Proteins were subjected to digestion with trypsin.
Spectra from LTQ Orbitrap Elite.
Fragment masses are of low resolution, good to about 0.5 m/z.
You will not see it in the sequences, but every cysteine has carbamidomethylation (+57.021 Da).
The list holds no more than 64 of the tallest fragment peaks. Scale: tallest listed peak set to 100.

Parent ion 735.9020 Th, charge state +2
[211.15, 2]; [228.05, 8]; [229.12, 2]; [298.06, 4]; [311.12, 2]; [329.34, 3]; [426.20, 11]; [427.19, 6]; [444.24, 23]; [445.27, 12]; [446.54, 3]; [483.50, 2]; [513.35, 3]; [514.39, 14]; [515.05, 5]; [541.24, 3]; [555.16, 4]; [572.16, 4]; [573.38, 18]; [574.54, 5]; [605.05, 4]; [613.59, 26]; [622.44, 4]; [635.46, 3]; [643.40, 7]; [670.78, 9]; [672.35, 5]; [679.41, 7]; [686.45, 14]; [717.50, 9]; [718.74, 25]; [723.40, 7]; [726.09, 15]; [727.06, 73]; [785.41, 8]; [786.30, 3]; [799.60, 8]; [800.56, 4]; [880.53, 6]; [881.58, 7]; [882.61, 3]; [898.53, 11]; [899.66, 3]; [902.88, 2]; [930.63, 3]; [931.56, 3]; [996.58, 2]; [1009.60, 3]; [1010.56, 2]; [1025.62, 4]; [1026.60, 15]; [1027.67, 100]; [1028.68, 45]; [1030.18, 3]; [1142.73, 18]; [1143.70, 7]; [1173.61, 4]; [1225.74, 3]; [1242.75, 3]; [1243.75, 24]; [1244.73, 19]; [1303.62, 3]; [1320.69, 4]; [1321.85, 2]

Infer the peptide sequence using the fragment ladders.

For the precursor at m/z 735.9020 in charge state 2+, the neutral mass is 1469.789 Da.

The y series goes from the C-terminus, and its starting value is water plus a proton (19.018):
y ion 573.38: +554.36 = an unread stretch
y ion 686.45: +113.07 = L/I
y ion 799.60: +113.15 = L/I
y ion 930.63: +131.03 = M
y ion 1027.67: +97.04 = P
y ion 1142.73: +115.06 = D
y ion 1243.75: +101.02 = T
MH+ minus the last y ion: 227.05 = a gap that fits A + R, or K/Q + V, or L/I + N (order open)

b ladder as read from the N-terminus, with a proton (1.007) as the base:
b2 228.05: +227.04 = a gap that fits A + R, or K/Q + V, or L/I + N (order open)
b3 329.34: +101.29 = T
b4 444.24: +114.90 = D
b5 541.24: +97.00 = P
b6 672.35: +131.11 = M
b7 785.41: +113.06 = L/I
b8 898.53: +113.12 = L/I
b9 1026.60: +128.07 = K/Q
b10 1173.61: +147.01 = F
b11 1320.69: +147.08 = F
Gap between the last b ion and the whole peptide (MH+, less water): 132.10 = an unread stretch

Combined: (227.04 Da)TDPMLL(K/Q)FF(132.10 Da). These steps give only the mass of each gap. Read L as L or I.

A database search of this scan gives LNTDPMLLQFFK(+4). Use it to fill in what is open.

Gap 227.04 -> LN (227.127)
Gap 132.10 -> K(+4) (132.120)
Its calculated mass is 1469.789 Da, and the precursor gives 1469.789.

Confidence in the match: 99%
Fragment matches: 211.15 is b2-NH3; 228.05 is b2; 311.12 is b3-H2O; 329.34 is b3; 426.20 is b4-H2O; 444.24 is b4; 513.35 is a5; 514.39 is y8^2; 541.24 is b5; 573.38 is y4; 574.54 is y4 iso1; 613.59 is y10-H2O^2; 622.44 is y10^2; 672.35 is b6; 679.41 is y11^2; 686.45 is y5; 727.06 is parent-H2O^2; 785.41 is b7; 786.30 is b7 iso1; 799.60 is y6; 800.56 is y6 iso1; 880.53 is b8-H2O; 881.58 is b8-NH3; 882.61 is b8-NH3 iso1; 898.53 is b8; 899.66 is b8 iso1; 930.63 is y7; 1026.60 is b9; 1027.67 is y8; 1028.68 is y8 iso1; 1142.73 is y9; 1143.70 is y9 iso1; 1173.61 is b10; 1225.74 is y10-H2O; 1243.75 is y10; 1244.73 is y10 iso1; 1303.62 is b11-NH3; 1320.69 is b11; 1321.85 is b11 iso1